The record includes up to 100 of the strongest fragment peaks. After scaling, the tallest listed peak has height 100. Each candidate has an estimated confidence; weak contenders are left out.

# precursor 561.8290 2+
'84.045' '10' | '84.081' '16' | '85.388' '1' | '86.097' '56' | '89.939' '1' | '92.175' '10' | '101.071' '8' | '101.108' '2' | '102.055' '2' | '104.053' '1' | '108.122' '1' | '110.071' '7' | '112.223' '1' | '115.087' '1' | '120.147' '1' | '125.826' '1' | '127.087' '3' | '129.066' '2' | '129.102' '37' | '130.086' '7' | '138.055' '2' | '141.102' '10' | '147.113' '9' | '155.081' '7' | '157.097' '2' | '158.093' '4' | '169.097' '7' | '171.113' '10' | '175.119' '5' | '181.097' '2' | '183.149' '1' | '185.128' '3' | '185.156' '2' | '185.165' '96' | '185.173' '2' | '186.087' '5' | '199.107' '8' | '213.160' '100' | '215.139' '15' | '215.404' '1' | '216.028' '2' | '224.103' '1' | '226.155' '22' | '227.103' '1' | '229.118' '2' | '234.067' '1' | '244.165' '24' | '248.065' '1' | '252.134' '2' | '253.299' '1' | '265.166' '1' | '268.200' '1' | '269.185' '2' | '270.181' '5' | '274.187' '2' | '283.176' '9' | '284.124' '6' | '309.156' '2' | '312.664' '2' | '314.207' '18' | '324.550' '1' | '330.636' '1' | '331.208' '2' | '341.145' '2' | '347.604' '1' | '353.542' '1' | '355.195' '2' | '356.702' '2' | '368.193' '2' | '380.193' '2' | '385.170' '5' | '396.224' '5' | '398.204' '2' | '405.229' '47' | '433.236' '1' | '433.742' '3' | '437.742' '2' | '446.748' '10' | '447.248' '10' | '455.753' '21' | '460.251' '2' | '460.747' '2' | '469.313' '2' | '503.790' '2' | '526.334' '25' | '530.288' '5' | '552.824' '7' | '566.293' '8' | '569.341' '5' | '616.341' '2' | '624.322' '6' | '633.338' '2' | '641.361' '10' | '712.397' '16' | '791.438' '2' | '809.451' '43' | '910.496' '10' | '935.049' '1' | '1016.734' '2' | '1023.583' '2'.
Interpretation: VLTPADGPKPK (confident, 99%)
Mods: none
Calculated mass: 1121.6445 Da
Precursor mass error: -0.9 ppm
Explained intensity: 82%
Cleavages seen: 9 of 10
Protein match: Peptidyl-prolyl cis-trans isomerase (fkpA, B6EPR0)
Order taken from the database: P8-K9
What each peak is: 84.081 = imm(K-17), 86.097 = imm(L/I), 101.108 = imm(K), 127.087 = int(GP-28), 129.102 = y1-18, 130.086 = y1-17, 141.102 = int(PA-28), 147.113 = y1, 155.081 = int(GP), 169.097 = int(PA), 171.113 = int(TP-28), 181.097 = int(TP-18), 185.165 = a2, 199.107 = int(TP), 213.160 = b2, 215.139 = int(LT), 226.155 = y2-18, 244.165 = y2, 283.176 = int(GPK), 284.124 = int(PAD), 314.207 = b3, 341.145 = int(PADG), 356.702 = y7^2+, 385.170 = int(TPAD), 396.224 = y8-18^2+, 398.204 = int(DGPK), 405.229 = y8^2+, 446.748 = y9-18^2+, 447.248 = y9-18^2+ iso1, 455.753 = y9^2+, 469.313 = y4, 526.334 = y5, 552.824 = precursor-18^2+, 566.293 = int(PADGPK), 641.361 = y6, 712.397 = y7, 791.438 = y8-18, 809.451 = y8, 910.496 = y9, 1023.583 = y10

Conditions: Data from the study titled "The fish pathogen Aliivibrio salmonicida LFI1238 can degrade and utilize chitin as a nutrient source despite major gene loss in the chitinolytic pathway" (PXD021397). Derived from Aliivibrio salmonicida LFI1238. Cultures in minimal medium with 1% beta-chitin harvested at mid-exponential phase; supernatant, pellet and chitin-bound fractions; BugBuster lysis, TCA precipitation, short SDS-gel cleanup, in-gel trypsin digestion, C18 ZipTip; label-free LC-MS/MS on Q Exactive. Experimental condition: strain: LFI1238; medium: minimal medium with 1% beta-chitin as sole carbon source; time: mid-exponential phase. Protein digestion was performed with trypsin. Spectra from Q Exactive, fragmentation method HCD.